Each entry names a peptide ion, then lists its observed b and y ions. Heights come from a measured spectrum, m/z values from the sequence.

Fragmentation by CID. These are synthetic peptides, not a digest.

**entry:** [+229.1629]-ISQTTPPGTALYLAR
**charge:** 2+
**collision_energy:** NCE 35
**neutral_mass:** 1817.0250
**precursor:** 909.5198
[343.25:13] <b1>
[359.24:1] <y3>
[430.29:9] <b2>
[522.30:2] <y4>
[529.80:1] <y10^2+>
[558.34:14] <b3>
[635.39:2] <y5>
[659.39:22] <b4>
[706.42:2] <y6>
[760.44:54] <b5>
[807.47:1] <y7>
[857.49:1] <b6>
[864.49:3] <y8>
[961.55:9] <y9>
[1011.57:1] <b8>
[1058.60:100] <y10>
[1112.61:2] <b9>
[1159.65:21] <y11>
[1183.65:3] <b10>
[1260.69:18] <y12>
[1296.74:5] <b11>
[1388.75:6] <y13>
[1459.80:3] <b12>
[1475.79:30] <y14>
[1572.88:2] <b13>
[1643.92:3] <b14>

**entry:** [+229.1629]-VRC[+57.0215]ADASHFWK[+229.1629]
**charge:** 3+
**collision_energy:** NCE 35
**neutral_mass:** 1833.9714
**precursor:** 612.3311
[243.17:1] <b2^2+>
[323.19:2] <b3^2+>
[329.24:4] <b1>
[355.22:1] <y3^2+>
[358.71:2] <b4^2+>
[376.28:73] <y1>
[416.22:86] <b5^2+>
[423.74:21] <y4^2+>
[451.74:9] <b6^2+>
[467.26:3] <y5^2+>
[485.34:4] <b2>
[495.26:16] <b7^2+>
[502.78:57] <y6^2+>
[560.29:6] <y7^2+>
[562.36:98] <y2>
[563.78:100] <b8^2+>
[637.32:72] <b9^2+>
[645.37:2] <b3>
[675.83:26] <y9^2+>
[709.42:66] <y3>
[716.41:8] <b4>
[730.36:48] <b10^2+>
[753.88:4] <y10^2+>
[831.43:54] <b5>
[846.48:5] <y4>
[902.47:4] <b6>
[933.51:3] <y5>
[989.50:11] <b7>
[1004.55:15] <y6>
[1126.56:3] <b8>

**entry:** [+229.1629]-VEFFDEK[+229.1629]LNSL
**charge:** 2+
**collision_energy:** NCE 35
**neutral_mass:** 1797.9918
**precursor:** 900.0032
[329.24:11] <b1>
[458.28:25] <b2>
[605.35:15] <b3>
[677.38:38] <b7^2+>
[733.92:34] <b8^2+>
[752.42:12] <b4>
[790.94:66] <b9^2+>
[803.52:22] <y5>
[834.46:43] <b10^2+>
[867.45:100] <b5>
[932.56:70] <y6>
[996.49:19] <b6>
[1047.59:17] <y7>
[1194.66:20] <y8>
[1341.73:28] <y9>
[1353.75:2] <b7>
[1466.83:1] <b8>
[1470.77:26] <y10>

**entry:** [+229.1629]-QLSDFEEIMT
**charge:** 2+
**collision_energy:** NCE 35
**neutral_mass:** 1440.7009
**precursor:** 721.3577
[251.11:12] <y2>
[471.31:3] <b2>
[673.37:9] <b4>
[820.44:9] <b5>
[949.48:12] <b6>
[1078.53:79] <b7>
[1191.61:100] <b8>

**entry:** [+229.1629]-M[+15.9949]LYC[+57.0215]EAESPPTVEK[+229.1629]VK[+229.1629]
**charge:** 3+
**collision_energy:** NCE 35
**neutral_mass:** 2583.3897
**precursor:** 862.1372
[376.28:10] <y1>
[377.21:5] <b1>
[416.80:12] <y3^2+>
[475.34:7] <y2>
[481.33:3] <y4^2+>
[490.29:4] <b2>
[530.86:3] <y5^2+>
[581.38:1] <y6^2+>
[629.91:8] <y7^2+>
[653.35:7] <b3>
[678.44:100] <y8^2+>
[721.95:29] <y9^2+>
[786.47:8] <y10^2+>
[813.38:5] <b4>
[821.99:18] <y11^2+>
[832.60:6] <y3>
[886.51:6] <y12^2+>
[942.43:7] <b5>
[961.64:12] <y4>
[966.53:12] <y13^2+>
[1013.46:4] <b6>
[1048.06:13] <y14^2+>
[1055.53:7] <b14^2+>
[1060.71:4] <y5>
[1105.07:15] <b15^2+>
[1142.51:10] <b7>
[1161.76:3] <y6>
[1229.54:16] <b8>
[1258.81:11] <y7>
[1355.87:9] <y8>
[1442.90:3] <y9>